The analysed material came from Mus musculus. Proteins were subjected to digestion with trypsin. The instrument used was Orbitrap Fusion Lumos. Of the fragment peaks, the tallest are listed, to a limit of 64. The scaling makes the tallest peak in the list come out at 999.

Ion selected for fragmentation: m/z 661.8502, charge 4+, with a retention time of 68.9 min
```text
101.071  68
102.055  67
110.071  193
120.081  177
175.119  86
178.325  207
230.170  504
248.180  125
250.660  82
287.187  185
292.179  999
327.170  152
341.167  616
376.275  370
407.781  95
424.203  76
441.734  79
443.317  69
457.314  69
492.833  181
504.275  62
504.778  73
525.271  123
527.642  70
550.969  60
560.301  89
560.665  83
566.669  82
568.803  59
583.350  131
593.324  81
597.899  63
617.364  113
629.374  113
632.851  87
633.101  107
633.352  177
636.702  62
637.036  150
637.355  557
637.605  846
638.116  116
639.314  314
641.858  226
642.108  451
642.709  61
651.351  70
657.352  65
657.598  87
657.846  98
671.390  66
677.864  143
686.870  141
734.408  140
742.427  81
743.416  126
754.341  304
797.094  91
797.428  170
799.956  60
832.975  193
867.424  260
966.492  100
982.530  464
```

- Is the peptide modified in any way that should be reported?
  The answer is yes: a TMT 6/10/11-plex tag on the N-terminus, phosphorylation on T3, a TMT 6/10/11-plex tag on K8, methylthio (MMTS) blocking on C15 and a TMT 6/10/11-plex tag on K16.

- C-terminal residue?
  Lysine, i.e. K.

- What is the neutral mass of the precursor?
  2643.372 Da, which is the difference m/z − 1.00728 multiplied by 4.

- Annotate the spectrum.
  y1 = 376.275 | y2 = 525.271 | y3 = 639.314 | y4 = 754.341 | y5 = 867.424 | y6 = 966.492 | y10 2+ = 832.975 | y13 2+ = 982.530 | b2 2+ = 250.660 | b3 2+ = 341.167 | b10 3+ = 560.301 | b11 3+ = 593.324 | b3-H3PO4 = 583.350 | b3-H3PO4 2+ = 292.179 | b5-H2O 2+ = 424.203 | b6-H3PO4 2+ = 441.734 | parent-H3PO4 4+ = 637.355 | parent-H2O 4+ = 657.352 | parent-NH3 4+ = 657.598 | imm E = 102.055 | cleaved tag = 230.170 | parent-H3PO4 4+ M+1 = 637.605 | parent-NH3 4+ M+1 = 657.846

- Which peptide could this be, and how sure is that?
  {"[+229.1629]-NRT[+79.9663]PSDVK[+229.1629]ELVLDNC[+45.9877]K[+229.1629]": 0.99}

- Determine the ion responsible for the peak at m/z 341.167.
  The peak at m/z 341.167 comes from b3 2+, that is, the first 3 residues (NRT), charge 2+.